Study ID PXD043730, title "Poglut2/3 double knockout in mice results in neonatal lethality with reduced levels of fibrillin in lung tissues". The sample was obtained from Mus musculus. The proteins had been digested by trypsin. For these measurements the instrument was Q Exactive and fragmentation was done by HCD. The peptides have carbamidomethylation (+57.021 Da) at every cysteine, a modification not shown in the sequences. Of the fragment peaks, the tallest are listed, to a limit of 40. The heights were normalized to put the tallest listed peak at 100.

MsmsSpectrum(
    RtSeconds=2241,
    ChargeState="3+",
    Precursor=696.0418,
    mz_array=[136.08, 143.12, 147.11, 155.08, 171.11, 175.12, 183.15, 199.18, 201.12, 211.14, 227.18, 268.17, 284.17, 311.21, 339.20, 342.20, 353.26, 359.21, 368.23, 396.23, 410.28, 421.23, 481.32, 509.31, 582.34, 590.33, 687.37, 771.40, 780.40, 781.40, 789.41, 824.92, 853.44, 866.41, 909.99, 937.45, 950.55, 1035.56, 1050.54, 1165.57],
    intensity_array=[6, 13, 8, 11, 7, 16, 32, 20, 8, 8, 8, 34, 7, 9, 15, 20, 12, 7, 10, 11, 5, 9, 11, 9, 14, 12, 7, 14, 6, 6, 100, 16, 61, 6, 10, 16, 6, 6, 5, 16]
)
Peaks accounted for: 175.12: y1 +R, 950.55: y10, 582.34: y12++ +GR, 789.41: y16++, 824.92: y17++ +A, 853.44: y18++ +G, 909.99: y19++ +L, 171.11: b2 +LG, 268.17: b3 +P, 509.31: b6 +LGA, 771.40: b17++, 780.40: y16-H2O++, 143.12: a2, 481.32: a6, 155.08: internal GP, 183.15: internal PL-CO, 201.12: internal SI, 211.14: internal PL, 339.20: internal PLGA
Assignment: LGPLGAP[Oxidation]GEDGRPGPPGSIGIR (confidence 30%)